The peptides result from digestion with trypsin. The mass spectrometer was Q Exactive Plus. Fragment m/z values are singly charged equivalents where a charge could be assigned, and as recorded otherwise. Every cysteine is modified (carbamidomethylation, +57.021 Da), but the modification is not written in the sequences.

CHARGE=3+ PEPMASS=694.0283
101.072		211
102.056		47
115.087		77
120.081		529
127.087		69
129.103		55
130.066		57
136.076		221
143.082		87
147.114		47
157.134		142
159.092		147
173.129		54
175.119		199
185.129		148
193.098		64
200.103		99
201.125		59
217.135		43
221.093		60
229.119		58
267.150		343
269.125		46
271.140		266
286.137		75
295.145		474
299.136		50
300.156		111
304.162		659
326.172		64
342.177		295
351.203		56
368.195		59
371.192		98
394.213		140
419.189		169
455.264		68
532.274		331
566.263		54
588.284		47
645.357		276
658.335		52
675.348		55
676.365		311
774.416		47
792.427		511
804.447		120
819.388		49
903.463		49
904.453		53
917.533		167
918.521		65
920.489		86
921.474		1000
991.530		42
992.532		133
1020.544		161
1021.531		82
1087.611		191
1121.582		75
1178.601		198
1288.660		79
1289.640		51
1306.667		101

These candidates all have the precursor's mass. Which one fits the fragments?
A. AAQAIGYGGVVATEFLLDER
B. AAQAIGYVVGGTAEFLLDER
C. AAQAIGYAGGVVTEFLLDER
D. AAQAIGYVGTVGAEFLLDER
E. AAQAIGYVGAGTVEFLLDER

E (AAQAIGYVGAGTVEFLLDER). The matched b and y ions number 13 for A, 15 for B, 14 for C, 15 for D and 18 for E.

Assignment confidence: firm
Peak assignments: 101.072 imm(Q); 102.056 imm(E); 115.087 a2; 120.081 imm(F); 136.076 imm(Y); 143.082 b2; 157.134 int(AI-CO); 173.129 int(TV-CO); 175.119 y1; 185.129 int(AI); 193.098 int(GY-CO); 200.103 int(AQ); 201.125 int(TV); 221.093 int(GY); 229.119 int(VE); 271.140 b3; 304.162 y2; 342.177 b4; 419.189 y3; 455.264 b5; 532.274 y4; 645.357 y5; 675.348 b7; 774.416 b8; 792.427 y6; 903.463 y7-H2O; 921.474 y7; 1020.544 y8; 1121.582 y9; 1178.601 y10; 1288.660 b14; 1289.640 y12-NH3; 1306.667 y12